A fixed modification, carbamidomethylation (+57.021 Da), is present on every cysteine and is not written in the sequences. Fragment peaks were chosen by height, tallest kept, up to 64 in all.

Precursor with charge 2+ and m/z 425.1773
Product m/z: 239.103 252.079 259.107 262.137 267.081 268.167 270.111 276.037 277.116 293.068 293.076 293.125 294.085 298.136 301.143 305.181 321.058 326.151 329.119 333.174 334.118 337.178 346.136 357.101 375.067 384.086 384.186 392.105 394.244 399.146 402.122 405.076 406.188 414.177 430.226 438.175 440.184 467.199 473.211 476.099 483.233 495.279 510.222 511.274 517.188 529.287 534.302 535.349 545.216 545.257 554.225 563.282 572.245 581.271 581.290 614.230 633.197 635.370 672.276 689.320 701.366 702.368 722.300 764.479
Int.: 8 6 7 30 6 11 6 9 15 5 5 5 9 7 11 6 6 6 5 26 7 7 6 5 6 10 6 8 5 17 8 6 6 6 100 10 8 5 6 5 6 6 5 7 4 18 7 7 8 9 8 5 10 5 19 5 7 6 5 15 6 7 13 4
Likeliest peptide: CCVPADK (confidence 0.95)
Modifications: only the fixed ones | Cleavages seen: 5 of 6 | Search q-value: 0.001 | Measured neutral mass: 848.340 Da | Termini: one end was not made by the enzyme
Identified fragments: y2 = 262.137; a2 = 293.076; y3 = 333.174; b3-H2O = 402.122; y4 = 430.226; y5-H2O = 511.274; b4 = 517.188; y5 = 529.287; y6 = 689.320

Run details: Sample details: organism: Macaca fascicularis; material: sperm. Cleavage enzyme: trypsin. Run on timsTOF Pro.